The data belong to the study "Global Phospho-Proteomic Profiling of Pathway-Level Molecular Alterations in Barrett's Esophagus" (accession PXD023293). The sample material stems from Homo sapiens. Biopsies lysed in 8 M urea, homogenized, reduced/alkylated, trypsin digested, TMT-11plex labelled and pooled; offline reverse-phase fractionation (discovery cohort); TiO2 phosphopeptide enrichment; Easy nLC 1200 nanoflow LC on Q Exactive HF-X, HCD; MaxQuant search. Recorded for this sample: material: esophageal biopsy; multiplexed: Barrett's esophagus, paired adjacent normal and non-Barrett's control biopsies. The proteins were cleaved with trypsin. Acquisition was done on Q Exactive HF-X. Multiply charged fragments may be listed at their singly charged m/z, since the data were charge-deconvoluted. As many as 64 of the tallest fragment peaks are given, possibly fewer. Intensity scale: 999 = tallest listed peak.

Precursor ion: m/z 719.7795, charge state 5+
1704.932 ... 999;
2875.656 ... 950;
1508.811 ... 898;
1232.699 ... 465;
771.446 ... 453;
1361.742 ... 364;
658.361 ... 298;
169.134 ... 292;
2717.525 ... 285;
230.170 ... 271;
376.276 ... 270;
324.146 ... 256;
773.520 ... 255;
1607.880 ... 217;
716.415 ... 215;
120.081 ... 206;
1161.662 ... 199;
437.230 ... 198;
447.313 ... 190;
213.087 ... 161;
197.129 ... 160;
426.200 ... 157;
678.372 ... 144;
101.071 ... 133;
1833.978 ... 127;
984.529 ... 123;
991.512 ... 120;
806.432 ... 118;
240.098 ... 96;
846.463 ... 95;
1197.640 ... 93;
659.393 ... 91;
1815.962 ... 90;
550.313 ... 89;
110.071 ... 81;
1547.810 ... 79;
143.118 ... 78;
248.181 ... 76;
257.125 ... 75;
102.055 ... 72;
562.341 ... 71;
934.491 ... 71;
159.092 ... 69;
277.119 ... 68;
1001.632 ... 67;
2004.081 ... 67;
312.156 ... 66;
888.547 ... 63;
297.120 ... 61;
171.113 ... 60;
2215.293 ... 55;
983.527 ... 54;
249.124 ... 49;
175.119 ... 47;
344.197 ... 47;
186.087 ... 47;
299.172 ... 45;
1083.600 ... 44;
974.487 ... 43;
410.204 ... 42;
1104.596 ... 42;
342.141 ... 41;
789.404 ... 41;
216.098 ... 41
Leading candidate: WHLLQQQGLSGSQQGLEPVFEAC[+57.0215]LDQLRK[+229.1629] (prob. 99%)
Modifications: carbamidomethylation on C23 and a TMT 6/10/11-plex tag on K29; Matched intensity: 65%; Bonds covered: 20 of 28; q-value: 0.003; Protein match: Keratin, type II cytoskeletal 78 (KRT78, Q8N1N4); Species: Homo sapiens; Order not fixed by the main ion series: W1-H2, S10-Q14, G15-L16, Q26-R28
Marked peaks: 101.071 is Imm-Q; 102.055 is Imm-E; 110.071 is Imm-H; 120.081 is Imm-F; 143.118 is GL-CO internal; 159.092 is Imm-W; 169.134 is PV-CO internal; 171.113 is GL internal; 186.087 is QG internal; 197.129 is PV internal; 216.098 is SQ internal; 230.170 is intact tag; 249.124 is FE-CO internal; 257.125 is QQ internal; 277.119 is FE internal; 299.172 is QGL internal; 324.146 is b2+; 344.197 is PVF internal; 376.276 is y1+; 437.230 is b3+; 550.313 is b4+; 678.372 is b5+; 773.520 is y4+; 789.404 is b6-NH3+; 806.432 is b6+; 888.547 is y5+; 934.491 is b7+; 974.487 is b8-NH3+; 991.512 is b8+; 1001.632 is y6+; 1104.596 is b9+; 1161.662 is y7+; 1232.699 is y8+; 1361.742 is y9+; 1508.811 is y10+; 1607.880 is y11+; 1704.932 is y12+; 1815.962 is y13-H2O+; 1833.978 is y13+; 2004.081 is y15+